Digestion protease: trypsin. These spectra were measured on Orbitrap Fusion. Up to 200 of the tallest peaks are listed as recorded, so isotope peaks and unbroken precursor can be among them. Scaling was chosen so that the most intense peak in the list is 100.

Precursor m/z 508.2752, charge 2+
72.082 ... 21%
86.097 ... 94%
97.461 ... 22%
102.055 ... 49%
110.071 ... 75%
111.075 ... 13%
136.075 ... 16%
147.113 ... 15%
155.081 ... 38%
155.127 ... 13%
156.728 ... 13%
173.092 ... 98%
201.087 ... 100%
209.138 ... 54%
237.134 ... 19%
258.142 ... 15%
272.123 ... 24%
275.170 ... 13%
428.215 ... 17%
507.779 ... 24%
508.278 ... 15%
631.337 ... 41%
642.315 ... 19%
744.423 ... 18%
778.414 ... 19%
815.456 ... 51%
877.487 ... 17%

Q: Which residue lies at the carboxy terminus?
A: Lysine, i.e. K.

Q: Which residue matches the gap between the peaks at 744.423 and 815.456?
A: gap=71.033; residue=alanine (A); residue mass=71.037

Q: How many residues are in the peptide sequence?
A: A total of 9 residues.

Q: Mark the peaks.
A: 147.113 [y1]; 275.170 [y2]; 631.337 [y5]; 744.423 [y6]; 815.456 [y7]; 201.087 [b2]; 272.123 [b3]; 258.142 [y2-NH3]; 173.092 [a2]; 428.215 [internal EAIN]; 86.097 [Imm-L/I]; 102.055 [Imm-E]

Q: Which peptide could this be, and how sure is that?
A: AEAINEIQK
Confidence in the match: very high

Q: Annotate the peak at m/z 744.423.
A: m/z 744.423 is assigned as y6, that is, the last 6 residues (INEIQK), charge 1+.

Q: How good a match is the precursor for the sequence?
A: Referenced to the computed m/z of 508.2746, the error is +1.3 ppm.